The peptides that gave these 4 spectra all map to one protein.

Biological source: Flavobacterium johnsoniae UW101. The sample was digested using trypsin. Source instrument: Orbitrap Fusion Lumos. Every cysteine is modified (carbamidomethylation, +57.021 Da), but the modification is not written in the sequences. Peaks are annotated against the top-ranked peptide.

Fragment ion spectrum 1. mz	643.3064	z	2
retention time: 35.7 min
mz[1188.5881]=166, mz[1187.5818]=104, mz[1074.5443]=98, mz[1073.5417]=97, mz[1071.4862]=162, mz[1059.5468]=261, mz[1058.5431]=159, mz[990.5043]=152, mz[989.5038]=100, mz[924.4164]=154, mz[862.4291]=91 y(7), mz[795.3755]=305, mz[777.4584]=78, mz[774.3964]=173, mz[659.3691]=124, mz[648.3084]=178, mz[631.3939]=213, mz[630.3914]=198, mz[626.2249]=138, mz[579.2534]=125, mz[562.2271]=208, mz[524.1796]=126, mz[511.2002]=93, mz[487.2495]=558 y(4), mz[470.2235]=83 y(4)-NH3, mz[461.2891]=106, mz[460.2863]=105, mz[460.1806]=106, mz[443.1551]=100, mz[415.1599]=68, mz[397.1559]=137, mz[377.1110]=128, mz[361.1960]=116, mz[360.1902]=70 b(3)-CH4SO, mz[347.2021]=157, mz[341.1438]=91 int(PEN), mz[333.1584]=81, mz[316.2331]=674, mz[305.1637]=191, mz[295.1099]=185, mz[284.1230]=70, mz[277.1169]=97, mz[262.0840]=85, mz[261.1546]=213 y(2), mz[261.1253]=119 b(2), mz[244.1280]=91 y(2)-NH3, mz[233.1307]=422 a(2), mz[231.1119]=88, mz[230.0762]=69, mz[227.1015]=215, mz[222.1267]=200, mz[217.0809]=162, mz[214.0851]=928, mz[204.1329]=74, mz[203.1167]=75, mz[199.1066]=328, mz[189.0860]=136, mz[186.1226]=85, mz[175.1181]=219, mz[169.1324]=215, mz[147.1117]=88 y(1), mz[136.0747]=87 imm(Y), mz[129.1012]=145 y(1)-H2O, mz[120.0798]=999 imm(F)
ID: M(+15.99)LYDFLPENK, probability 0.99

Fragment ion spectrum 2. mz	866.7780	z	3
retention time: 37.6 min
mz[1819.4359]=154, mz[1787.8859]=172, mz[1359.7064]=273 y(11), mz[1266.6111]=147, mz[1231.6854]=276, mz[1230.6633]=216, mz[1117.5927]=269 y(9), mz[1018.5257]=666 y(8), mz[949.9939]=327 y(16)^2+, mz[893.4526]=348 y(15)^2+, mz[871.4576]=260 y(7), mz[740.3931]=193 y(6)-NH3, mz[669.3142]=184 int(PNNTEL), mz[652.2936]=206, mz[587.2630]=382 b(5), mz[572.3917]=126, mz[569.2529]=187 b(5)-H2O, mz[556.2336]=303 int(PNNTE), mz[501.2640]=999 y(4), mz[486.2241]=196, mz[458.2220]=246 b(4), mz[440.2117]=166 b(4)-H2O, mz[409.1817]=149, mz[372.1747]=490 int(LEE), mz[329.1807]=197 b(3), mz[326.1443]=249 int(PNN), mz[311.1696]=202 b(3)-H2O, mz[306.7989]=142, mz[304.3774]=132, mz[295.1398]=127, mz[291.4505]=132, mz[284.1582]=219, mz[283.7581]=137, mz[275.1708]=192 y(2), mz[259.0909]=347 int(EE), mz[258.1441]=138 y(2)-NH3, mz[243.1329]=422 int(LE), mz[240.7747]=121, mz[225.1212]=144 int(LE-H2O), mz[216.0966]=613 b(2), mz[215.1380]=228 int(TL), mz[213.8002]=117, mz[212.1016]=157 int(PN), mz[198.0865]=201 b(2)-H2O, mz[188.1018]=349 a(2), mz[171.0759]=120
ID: NTLEEILPNNTELVFNQKPEQK, probability 0.99

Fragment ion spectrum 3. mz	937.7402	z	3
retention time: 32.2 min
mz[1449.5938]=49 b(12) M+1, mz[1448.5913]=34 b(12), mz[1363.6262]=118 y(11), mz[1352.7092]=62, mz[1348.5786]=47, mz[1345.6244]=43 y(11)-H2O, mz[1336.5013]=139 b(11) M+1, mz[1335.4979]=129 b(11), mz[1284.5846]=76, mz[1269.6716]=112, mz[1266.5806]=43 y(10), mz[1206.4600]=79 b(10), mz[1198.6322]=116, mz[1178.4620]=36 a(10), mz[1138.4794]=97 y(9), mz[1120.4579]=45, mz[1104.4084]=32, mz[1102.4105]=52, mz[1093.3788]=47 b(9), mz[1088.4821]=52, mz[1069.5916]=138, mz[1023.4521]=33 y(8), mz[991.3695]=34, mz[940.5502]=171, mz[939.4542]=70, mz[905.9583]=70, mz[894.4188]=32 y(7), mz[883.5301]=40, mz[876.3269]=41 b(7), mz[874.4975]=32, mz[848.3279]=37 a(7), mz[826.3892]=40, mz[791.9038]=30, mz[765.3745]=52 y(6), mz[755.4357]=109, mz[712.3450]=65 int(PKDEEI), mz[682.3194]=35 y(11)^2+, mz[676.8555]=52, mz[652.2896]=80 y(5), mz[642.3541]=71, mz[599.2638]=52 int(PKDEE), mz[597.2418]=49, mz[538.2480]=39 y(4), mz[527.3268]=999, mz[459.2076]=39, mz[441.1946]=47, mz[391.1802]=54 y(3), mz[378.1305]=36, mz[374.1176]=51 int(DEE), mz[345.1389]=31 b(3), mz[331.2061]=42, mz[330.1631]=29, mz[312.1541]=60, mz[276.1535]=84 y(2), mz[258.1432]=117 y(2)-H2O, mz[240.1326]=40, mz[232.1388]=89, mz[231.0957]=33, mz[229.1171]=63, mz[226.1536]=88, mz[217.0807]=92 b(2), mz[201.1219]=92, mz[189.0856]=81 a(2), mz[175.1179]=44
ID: SEQSCFHCGLEIPKDEEINFDEK, probability 0.99
Probably co-isolated: DLTEM(+15.99)AEEGKLDPVVGR [z=2] - y(1) 175.12, b(2) 229.12, y(2) 232.14, b(3) 330.16, y(3) 331.21, b(4) 459.21, y(5) 527.33, y(6) 642.35, y(7) 755.44, y(8) 883.53, y(9) 940.55, y(10) 1069.59, y(11) 1198.63, y(12) 1269.67, b(12) 1348.58

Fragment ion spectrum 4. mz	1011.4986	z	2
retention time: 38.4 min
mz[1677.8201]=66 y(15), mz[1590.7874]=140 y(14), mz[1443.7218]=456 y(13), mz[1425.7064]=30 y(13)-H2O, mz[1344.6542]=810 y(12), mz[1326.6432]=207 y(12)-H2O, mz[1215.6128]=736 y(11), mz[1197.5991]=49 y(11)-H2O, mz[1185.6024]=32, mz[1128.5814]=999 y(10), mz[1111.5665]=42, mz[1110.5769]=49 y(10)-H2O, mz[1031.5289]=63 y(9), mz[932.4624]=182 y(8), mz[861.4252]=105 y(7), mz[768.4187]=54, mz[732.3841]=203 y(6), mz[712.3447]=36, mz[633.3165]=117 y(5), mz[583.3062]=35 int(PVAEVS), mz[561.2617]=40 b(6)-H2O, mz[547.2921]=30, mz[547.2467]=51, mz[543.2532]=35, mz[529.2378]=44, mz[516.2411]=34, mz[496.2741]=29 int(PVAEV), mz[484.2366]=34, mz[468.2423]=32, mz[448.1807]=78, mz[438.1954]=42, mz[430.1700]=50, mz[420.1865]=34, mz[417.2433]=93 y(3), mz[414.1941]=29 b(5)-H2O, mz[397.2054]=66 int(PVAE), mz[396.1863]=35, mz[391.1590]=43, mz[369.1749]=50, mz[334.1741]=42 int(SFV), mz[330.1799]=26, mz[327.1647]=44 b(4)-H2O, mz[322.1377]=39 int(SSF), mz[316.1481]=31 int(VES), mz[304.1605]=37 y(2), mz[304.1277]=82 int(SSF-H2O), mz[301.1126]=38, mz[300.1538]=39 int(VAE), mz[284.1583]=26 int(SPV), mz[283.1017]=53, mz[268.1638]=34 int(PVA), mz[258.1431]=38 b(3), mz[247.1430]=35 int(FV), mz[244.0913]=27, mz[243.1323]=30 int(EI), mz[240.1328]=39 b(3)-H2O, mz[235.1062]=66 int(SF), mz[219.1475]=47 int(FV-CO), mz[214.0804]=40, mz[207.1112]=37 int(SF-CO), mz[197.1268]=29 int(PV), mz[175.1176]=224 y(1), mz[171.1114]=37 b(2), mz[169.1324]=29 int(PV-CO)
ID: IGSSSFVESPVAEVSEIER, probability 0.99

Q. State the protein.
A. Copper-exporting ATPase (Fjoh_2536, A5FGV9).

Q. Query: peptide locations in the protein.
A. SEQSCFHCGLEIPKDEEINFDEK (2-24), MLYDFLPENK (542-551), IGSSSFVESPVAEVSEIER (577-595), NTLEEILPNNTELVFNQKPEQK (645-666).

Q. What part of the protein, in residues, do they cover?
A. 9% coverage, from 74 of 795 residues.